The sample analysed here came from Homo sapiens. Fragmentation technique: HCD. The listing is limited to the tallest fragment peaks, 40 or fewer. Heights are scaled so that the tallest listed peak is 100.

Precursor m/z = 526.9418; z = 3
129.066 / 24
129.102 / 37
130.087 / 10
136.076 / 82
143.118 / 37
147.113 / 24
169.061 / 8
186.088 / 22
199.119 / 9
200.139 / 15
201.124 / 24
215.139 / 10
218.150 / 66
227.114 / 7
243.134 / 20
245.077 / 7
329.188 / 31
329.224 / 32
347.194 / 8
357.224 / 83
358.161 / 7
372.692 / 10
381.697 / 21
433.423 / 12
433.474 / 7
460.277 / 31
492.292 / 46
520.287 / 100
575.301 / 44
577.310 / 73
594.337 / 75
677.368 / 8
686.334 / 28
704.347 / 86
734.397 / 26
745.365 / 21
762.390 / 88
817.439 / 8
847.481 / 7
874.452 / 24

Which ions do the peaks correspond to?
ion	m/z
y1 +K	147.113
y2 +A	218.150
y3 +E	347.194
y4 +L	460.277
y5 +D	575.301
y6 +E	704.347
y8 +GL	874.452
b3 +RSL	357.224
b4 +Y	520.287
b5 +G	577.310
b7 +QG	762.390
b7(2+)	381.697
y1-H2O	129.102
y1-NH3	130.087
y2-H2O	200.139
y2-NH3	201.124
y6-H2O	686.334
b2-NH3	227.114
b7-NH3	745.365
b7-H2O(2+)	372.692
a4	492.292
a7	734.397
internal-GQ	186.088
internal-LE-CO	215.139
internal-LE	243.134
internal-ED	245.077
internal-LED	358.161
imm(Y)	136.076

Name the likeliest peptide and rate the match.
RSLYGQGLEDLEAK, probability 99%